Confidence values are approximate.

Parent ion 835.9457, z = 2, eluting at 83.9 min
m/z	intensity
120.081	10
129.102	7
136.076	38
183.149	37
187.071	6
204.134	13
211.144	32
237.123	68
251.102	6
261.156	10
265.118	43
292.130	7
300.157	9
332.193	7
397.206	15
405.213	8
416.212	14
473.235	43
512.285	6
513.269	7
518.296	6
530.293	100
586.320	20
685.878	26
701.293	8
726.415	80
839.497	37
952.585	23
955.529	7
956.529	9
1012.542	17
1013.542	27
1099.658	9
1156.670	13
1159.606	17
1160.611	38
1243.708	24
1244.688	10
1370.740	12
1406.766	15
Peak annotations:
m/z 261.156: y2 +NK
m/z 332.193: y3 +A
m/z 530.293: y5 +PT
m/z 726.415: y7 +PV
m/z 839.497: y8 +L
m/z 952.585: y9 +L
m/z 1099.658: y10 +F
m/z 1156.670: y11 +G
m/z 1243.708: y12 +S
m/z 1406.766: y13 +Y
m/z 265.118: b2 +TY
m/z 129.102: y1-H2O
m/z 416.212: y4-NH3
m/z 512.285: y5-H2O
m/z 513.269: y5-NH3
m/z 701.293: b6-H2O
m/z 237.123: a2
m/z 183.149: internal LP-CO
m/z 211.144: internal LP
m/z 251.102: internal YS
m/z 292.130: internal SGF
m/z 405.213: internal SGFL
m/z 120.081: F immonium
m/z 136.076: Y immonium
Potential peptides:
1. TYYSGFLLPVPTANK, probability 0.99
Modified residues: none
Chemical formula: C80H119N17O22
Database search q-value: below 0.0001
Protein: DUF1428 domain-containing protein (Pden_2327, A1B4H4)
Protein positions: 2-16
Species: Paracoccus denitrificans
Measured neutral mass: 1669.877 Da
Probably co-isolated: ADLPIFGGQAIIGPDGK, 2+, precursor 834.95. Ions: b2 187.071, y2 204.134, b3 300.157, b4 397.206, y5 473.235, y6 586.320, y11 1012.542, y12 1159.606

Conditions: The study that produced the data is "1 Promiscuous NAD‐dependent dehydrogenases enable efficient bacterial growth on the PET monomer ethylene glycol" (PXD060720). The sample comes from Paracoccus denitrificans SD1. Experimental condition: material: cells. Proteins were digested with trypsin. Acquired on Orbitrap Exploris 480 with HCD.